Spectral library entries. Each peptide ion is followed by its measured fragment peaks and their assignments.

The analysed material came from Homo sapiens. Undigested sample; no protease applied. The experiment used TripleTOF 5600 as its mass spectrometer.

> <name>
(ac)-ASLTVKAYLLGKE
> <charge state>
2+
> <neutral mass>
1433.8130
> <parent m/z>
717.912
m/e	Relative intensity	assignment
397.208	100	b(4)-H2O
1121.655	79	y(10)
387.084	78
129.102	74
496.274	71	b(5)-H2O
921.537	69	y(8)
1434.780	60
186.122	51	GK internal
415.217	42	b(4)
713.418	42	b(7)
1020.615	41	y(9)
589.373	39
284.160	38	SLT-H2O internal
793.443	36	y(7)
333.178	34	y(3)
314.168	33	b(3)
276.157	33	y(2)
646.394	31
296.160	31	b(3)-H2O
876.483	31	b(8)
789.474	30
476.287	26	KAYL internal
446.261	25	y(4)
1102.641	22	b(10)
989.567	21	b(9)
559.338	18	y(5)
461.274	17	y(8) 2+
974.611	16
775.176	15
302.170	12	SLT internal
286.173	11	a(3)
665.343	11
708.915	10	prec-H2O 2+
774.473	10
173.129	10
722.411	9	y(6)
348.195	9
575.350	9
561.379	9
401.172	9
201.080	9
848.494	8
695.407	8	b(7)-H2O
829.472	7
563.318	7
1233.730	7
235.108	7	AY internal
676.392	7
271.144	7
514.278	7	b(5)
239.146	7
1547.950	6
141.105	6
1416.796	6
259.126	6	y(2)-NH3
873.579	5
1321.782	5	y(12)
1946.164	5
268.160	5
379.200	5
201.118	5
197.163	5
371.203	5
249.161	4
Assignment confidence: 99%

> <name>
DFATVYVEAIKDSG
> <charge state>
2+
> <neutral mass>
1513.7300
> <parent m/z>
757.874
m/e	Relative intensity	assignment
235.113	100
235.107	86	a(2)
981.484	84	y(9)
417.184	63
981.471	55
263.101	55	b(2)
981.501	53
981.460	52
818.411	43	y(8)
1013.548	36
406.195	36	y(4)
417.172	36	b(4)-H2O
925.413	36	b(8)
406.185	36
900.460	33
263.110	33
719.357	32	y(7)
417.189	32
516.247	32	b(5)-H2O
406.205	31
457.228	31
129.108	29
516.238	27
981.526	26
1270.630	26
334.132	26	b(3)
1153.565	26
263.093	25
263.098	25
235.139	24
906.421	24
1357.608	24
1437.647	24
1393.650	23
1529.822	23
525.223	23
525.266	23
345.185	22
1181.589	22	y(11)
818.446	22
2353.253	22
1151.629	22
417.163	21
1080.554	21	y(10)
2211.151	21
719.366	21
1206.656	20
371.199	20
901.446	20
901.484	20
1267.304	20
235.122	20
800.390	20
258.108	19
1183.567	19
669.293	19
270.182	19
1080.593	19
695.334	19
1878.935	18
590.329	18
229.159	18
1513.716	18
1513.856	18
Assignment confidence: 99%

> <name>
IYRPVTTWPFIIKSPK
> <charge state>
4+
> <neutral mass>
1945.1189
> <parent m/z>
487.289
m/e	Relative intensity	assignment
1345.694	100
929.580	80	y(8)
1833.068	78	y(15)
904.463	75
685.459	66	y(6)
572.372	59	y(5)
465.303	47	y(8) 2+
102.093	45
1069.650	43
387.201	43
832.537	41	y(7)
1182.627	41
718.378	40
784.450	39
440.267	35
813.446	34	b(7)-H2O
629.381	32	b(5)
478.284	31
400.232	30
110.069	30
1216.707	29	y(10)
159.095	29
730.438	28	b(6)
489.255	27
601.385	26	a(5)
331.193	26	y(3)
2279.964	26
257.189	26
301.192	26
136.074	25	imm. Y
881.553	25
831.469	25	b(7)
937.476	25
1113.661	24
1317.753	22	y(11)
1197.699	22
320.165	22
4550.261	21
876.481	21
758.411	20
459.273	20
534.783	20
774.437	19
1773.938	19
244.153	18
1316.750	18
303.143	17
716.375	17
233.147	17
903.450	17
741.395	16
1378.706	16
2317.964	16
2274.755	16
555.348	16	y(5)-NH3
482.784	15	prec-H2O 4+
217.129	15	b(3) 2+
310.154	15
1830.979	15
1040.535	15
242.178	15
184.170	15
368.200	14
921.460	14
Assignment confidence: 90%